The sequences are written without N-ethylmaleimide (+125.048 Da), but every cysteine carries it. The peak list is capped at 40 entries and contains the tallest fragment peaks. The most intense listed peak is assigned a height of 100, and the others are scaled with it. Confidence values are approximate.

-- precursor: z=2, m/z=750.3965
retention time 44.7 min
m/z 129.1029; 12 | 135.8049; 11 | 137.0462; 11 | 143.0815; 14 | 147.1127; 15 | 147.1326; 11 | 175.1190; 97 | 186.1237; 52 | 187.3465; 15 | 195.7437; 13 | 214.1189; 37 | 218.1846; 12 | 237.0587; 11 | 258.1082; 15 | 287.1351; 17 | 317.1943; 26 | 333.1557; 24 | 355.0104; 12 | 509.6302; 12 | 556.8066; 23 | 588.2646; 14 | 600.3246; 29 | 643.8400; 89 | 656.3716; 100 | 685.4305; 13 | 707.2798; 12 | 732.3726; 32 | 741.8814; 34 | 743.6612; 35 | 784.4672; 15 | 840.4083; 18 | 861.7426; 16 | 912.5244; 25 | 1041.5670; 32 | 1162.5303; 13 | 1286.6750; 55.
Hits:
- NVSSAEQKPIEAAR	99%
Modifications: none; Elemental formula: C62H106N20O23; Calculated monoisotopic mass: 1498.7740 Da; Precursor mass error: +3.0 ppm; Explained intensity: 67%; Bonds covered: 9 of 13; Protein: Ubiquitin carboxyl-terminal hydrolase (Usp20-33, Q8MSP3); Location: 308-321; Protein's organism: Drosophila melanogaster; Residues the ladder does not order: N1-V2, P9-E11
Explained peaks: 143.0815 -> AA internal; 175.1190 -> y1+; 186.1237 -> a2+; 214.1189 -> b2+; 258.1082 -> EQ internal; 317.1943 -> y3+; 556.8066 -> y10++; 588.2646 -> b6+; 600.3246 -> y11++; 643.8400 -> y12++; 656.3716 -> y6+; 741.8814 -> precursor-NH3++; 784.4672 -> y7+; 912.5244 -> y8+; 1041.5670 -> y9+; 1286.6750 -> y12+

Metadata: Sample organism: Drosophila melanogaster. Experimental condition: strain: S2R+; material: cells; genotype: control knockdown (lacZ dsRNA). The proteins were cleaved with trypsin. These are HCD spectra acquired on Q Exactive Plus.